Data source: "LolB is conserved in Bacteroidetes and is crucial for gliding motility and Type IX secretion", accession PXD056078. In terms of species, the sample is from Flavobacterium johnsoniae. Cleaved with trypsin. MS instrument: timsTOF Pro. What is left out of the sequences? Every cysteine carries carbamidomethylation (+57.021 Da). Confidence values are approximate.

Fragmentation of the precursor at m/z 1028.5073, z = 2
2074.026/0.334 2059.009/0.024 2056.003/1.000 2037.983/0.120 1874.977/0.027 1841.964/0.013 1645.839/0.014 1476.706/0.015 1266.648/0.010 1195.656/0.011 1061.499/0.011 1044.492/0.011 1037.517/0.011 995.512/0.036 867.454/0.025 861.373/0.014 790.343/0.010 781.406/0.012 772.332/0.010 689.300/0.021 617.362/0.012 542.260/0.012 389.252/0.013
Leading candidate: VGDAAQM(+15.99)TASLGASYEVLTR
P(correct): 90%
Modifications: oxidation on M7
Mass error: +2.8 ppm
Share of listed intensity explained: 67%
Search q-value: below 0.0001
Neutral mass: 2055.000 Da
Residues the ladder does not order: V1-Q6, S10-L11, G12-A13, S14-Y15, E16-V17, L18-R20
Fragment matches:
2074.026/0.334 [unknown] 2059.009/0.024 [unknown] 2056.003/1.000 [parent] 2037.983/0.120 [unknown] 1874.977/0.027 [unknown] 1841.964/0.013 [unknown] 1645.839/0.014 [unknown] 1476.706/0.015 [unknown] 1266.648/0.010 [y12] 1195.656/0.011 [unknown] 1061.499/0.011 [b11] 1044.492/0.011 [unknown] 1037.517/0.011 [unknown] 995.512/0.036 [y9] 867.454/0.025 [y7] 861.373/0.014 [b9] 790.343/0.010 [b8] 781.406/0.012 [unknown] 772.332/0.010 [b8-H2O] 689.300/0.021 [b7] 617.362/0.012 [y5] 542.260/0.012 [b6] 389.252/0.013 [y3]